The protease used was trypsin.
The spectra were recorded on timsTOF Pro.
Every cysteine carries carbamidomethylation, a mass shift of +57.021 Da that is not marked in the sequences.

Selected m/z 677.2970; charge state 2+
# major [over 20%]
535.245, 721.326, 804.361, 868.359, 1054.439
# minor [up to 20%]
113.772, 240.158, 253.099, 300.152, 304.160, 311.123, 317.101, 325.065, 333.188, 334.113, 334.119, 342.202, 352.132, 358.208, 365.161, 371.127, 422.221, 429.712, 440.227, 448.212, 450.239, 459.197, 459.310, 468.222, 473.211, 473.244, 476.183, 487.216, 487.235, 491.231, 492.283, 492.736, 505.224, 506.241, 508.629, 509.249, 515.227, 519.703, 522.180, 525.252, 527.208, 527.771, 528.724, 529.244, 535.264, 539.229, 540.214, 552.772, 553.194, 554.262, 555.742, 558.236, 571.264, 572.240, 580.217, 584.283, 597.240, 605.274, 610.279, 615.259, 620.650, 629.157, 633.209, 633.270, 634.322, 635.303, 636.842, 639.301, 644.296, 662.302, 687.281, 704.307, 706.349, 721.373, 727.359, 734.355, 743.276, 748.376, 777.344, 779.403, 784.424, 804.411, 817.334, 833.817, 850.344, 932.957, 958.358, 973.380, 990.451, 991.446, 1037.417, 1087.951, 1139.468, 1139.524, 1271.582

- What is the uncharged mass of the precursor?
  It is 1352.579 Da, since (m/z − 1.00728) × 2 gives that value.

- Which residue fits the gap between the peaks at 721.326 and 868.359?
  The residue matching the gap of 147.033 is methionine (M) with oxidation, residue mass 147.035.

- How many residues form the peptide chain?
  11 residues long.

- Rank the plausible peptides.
  1. EGLWM(+15.99)WSDGTR, 99%

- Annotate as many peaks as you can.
  721.326 (y(6)), 868.359 (y(7)), 1054.439 (y(8)), 535.245 (y(5)), 804.361 (y(7)-CH4SO), 333.188 (y(3)), 468.222 (b(4)-H2O), 615.259 (b(5)-H2O), 1037.417 (y(8)-NH3), 605.274 (a(5)), 334.119 (internal-WM(+15.99)), 850.344 (y(7)-H2O), 300.152 (b(3)), 633.270 (b(5)), 448.212 (y(4)), 704.307 (y(6)-NH3)

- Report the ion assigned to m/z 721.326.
  Peak at m/z 721.326, assigned y(6): the last 6 residues (WSDGTR), charge 1+.

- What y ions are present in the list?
  y3, y4, y5, y6, y7 and y8.